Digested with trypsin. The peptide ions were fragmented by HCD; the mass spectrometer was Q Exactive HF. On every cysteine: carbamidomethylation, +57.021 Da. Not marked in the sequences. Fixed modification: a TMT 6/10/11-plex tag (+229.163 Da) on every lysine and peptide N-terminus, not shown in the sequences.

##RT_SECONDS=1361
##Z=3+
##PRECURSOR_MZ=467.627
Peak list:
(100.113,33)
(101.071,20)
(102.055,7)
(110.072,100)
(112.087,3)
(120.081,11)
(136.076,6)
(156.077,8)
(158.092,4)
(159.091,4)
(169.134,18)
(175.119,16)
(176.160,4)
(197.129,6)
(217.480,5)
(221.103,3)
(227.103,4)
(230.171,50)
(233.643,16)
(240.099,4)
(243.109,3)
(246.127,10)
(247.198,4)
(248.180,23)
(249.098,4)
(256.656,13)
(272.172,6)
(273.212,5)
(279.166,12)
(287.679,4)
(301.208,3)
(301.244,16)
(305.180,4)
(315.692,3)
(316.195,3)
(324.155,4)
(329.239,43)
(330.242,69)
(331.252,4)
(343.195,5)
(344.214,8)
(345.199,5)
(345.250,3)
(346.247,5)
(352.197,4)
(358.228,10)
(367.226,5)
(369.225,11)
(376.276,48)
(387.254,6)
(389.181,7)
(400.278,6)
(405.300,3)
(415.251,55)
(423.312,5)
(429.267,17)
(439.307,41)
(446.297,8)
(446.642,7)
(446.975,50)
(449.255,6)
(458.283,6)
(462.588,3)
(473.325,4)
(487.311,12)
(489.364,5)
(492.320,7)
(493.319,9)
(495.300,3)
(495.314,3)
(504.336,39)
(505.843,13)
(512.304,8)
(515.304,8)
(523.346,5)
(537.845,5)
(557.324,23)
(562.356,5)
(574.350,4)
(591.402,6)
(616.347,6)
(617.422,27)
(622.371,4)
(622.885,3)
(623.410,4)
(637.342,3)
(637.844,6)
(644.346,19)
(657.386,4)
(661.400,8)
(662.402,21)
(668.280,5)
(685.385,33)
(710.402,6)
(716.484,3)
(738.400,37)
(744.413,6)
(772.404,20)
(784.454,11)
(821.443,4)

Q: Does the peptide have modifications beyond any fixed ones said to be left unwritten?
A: None to report.

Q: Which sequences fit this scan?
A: QAQQVIQK 0.99

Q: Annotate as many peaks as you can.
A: 376.276: y(1), 504.336: y(2), 617.422: y(3), 716.484: y(4), 358.228: b(1), 429.267: b(2), 557.324: b(3), 685.385: b(4), 784.454: b(5), 487.311: y(2)-NH3, 657.386: a(4), 101.071: imm Q, 230.171: tag ion

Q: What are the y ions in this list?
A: y1, y2, y3 and y4.

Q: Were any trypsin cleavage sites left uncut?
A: No, none.

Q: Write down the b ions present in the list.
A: b1, b2, b3, b4 and b5.

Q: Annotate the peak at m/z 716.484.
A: mz=716.484; ion=y(4); description=the last 4 residues (VIQK), charge 1+